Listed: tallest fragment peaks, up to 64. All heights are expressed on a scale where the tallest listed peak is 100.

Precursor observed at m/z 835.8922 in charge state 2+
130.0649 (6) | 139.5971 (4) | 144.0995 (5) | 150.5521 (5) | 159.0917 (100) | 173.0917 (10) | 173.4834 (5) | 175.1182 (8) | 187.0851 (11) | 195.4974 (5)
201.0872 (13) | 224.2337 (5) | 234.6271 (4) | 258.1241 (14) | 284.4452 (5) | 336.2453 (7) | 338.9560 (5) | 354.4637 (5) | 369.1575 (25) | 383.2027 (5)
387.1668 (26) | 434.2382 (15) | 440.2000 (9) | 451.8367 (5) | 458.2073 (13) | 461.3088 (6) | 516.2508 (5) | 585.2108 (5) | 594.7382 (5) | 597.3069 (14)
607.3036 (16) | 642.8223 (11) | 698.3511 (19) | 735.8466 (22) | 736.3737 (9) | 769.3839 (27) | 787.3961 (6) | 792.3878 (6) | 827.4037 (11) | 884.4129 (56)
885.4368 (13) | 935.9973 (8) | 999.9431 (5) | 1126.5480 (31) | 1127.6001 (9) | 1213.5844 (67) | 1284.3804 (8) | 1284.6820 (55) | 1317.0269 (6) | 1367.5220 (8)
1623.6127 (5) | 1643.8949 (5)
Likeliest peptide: EAWASK(gg)DATYTSAR
Estimated probability: 0.99
Mods: a diglycine remnant of ubiquitin on K6
Formula: C71H107N21O26
Theoretical neutral mass: 1669.7696 Da
Precursor mass error: +0.1 ppm
Explained intensity: 67%
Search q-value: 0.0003
Measured neutral mass: 1669.770 Da
Stretches of unproven order: E1-A2, T11-A13
Interpreted peaks: immonium W at 159.09 | a2 at 173.09 | y1 at 175.12 | b2 at 201.09 | int(AW) at 258.12 | b3-H2O at 369.16 | b3 at 387.17 | y4 at 434.24 | b4-H2O at 440.20 | b4 at 458.21 | int(ASK(gg)D) at 516.25 | y5 at 597.31 | y10++ at 607.30 | y11++ at 642.82 | y6 at 698.35 | y12++ at 735.85 | y7 at 769.38 | y8 at 884.41 | y9 at 1126.55 | y10 at 1213.58

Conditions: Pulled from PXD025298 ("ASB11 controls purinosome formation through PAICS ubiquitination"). Source organism: Homo sapiens. The study asks how the E3 ligase adaptor ASB11 controls purinosome formation through ubiquitination of the purine synthesis enzyme PAICS. Cells overexpressing ASB11 (heavy SILAC) or an empty vector (light SILAC) were treated with MG132 and mixed, and ubiquitinated peptides were enriched to map ASB11 substrates. Enzymatic digestion was performed using trypsin. Fragmented by HCD.